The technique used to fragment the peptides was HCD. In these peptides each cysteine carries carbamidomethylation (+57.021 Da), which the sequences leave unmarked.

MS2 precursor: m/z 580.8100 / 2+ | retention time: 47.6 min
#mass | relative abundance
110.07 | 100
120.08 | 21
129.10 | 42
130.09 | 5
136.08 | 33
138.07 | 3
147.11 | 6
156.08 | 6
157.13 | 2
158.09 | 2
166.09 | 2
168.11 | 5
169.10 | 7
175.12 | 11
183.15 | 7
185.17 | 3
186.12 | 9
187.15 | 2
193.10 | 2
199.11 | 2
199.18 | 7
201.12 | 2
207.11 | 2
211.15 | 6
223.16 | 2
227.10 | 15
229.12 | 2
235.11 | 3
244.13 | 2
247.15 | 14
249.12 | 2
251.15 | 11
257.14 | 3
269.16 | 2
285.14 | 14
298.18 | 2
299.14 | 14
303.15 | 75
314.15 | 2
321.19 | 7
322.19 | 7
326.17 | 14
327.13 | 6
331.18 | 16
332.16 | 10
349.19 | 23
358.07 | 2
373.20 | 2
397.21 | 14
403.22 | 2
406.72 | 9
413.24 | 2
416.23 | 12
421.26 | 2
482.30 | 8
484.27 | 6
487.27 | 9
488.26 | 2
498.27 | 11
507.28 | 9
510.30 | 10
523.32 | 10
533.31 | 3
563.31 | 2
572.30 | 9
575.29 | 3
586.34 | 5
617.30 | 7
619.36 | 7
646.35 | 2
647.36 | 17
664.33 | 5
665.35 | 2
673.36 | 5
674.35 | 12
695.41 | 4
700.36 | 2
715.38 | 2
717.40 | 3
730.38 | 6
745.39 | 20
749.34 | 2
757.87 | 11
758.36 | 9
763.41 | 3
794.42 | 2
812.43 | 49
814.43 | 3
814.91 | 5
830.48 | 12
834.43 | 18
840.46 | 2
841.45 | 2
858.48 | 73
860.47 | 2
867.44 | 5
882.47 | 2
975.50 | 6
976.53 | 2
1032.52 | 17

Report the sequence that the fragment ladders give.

The precursor, m/z 580.8100 with charge state 2+, has neutral mass 1159.605 Da.

y series, C-terminal end first, starting from the mass of water plus a proton (19.018):
y1 166.09: +147.07 = F
y2 303.15: +137.06 = H
y3 416.23: +113.08 = L/I
y4 487.27: +71.04 = A
y5 586.34: +99.07 = V
y6 715.38: +129.04 = E
y7 812.43: +97.05 = P
y8 975.50: +163.07 = Y
y9 1032.52: +57.02 = G
Difference between MH+ and the last y ion: 128.09 = K

b fragments, read from the N-terminus, starting with one proton (1.007):
b2 186.12: +185.11 = a mass that would fit G + K
b3 349.19: +163.07 = Y
b5 575.29: +226.10 = a mass that would fit E + P
b6 674.35: +99.06 = V
b7 745.39: +71.04 = A
b8 858.48: +113.09 = L/I
Step from the last b ion to MH+ less water: 284.12 = a mass that would fit F + H

The peptide assignment is KGYPEVALHF, for which the calculated mass is 1159.603 Da. These steps cannot tell L from I.

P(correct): 0.99
What each peak is: immonium H at 110.07; y2 at 303.15; b8 at 858.48; y7 at 812.43; immonium Y at 136.08; b3 at 349.19; immonium F at 120.08; b7 at 745.39; PEVALH internal at 647.36; y9 at 1032.52; b3-H2O at 331.18; PE internal at 227.10; y2-H2O at 285.14; PEVA internal at 397.21; PEV internal at 326.17; y3 at 416.23; b6 at 674.35; a8 at 830.48; LH internal at 251.15; b9^2 at 498.27; b3-NH3 at 332.16; PEVAL internal at 510.30; b2 at 186.12; parent-NH3^2 at 572.30; y4 at 487.27; y7^2 at 406.72; a3 at 321.19; ALH internal at 322.19; b2-NH3 at 169.10; y8 at 975.50; y5 at 586.34; b2-H2O at 168.11; b5 at 575.29; a7 at 717.40; y7-H2O at 794.42; y6 at 715.38; y8^2 at 488.26; PE-CO internal at 199.11; b8-H2O at 840.46; b8-NH3 at 841.45; EV internal at 229.12; VALH internal at 421.26; EVAL internal at 413.24; EV-CO internal at 201.12; y1 at 166.09; LH-CO internal at 223.16; b7^2 at 373.20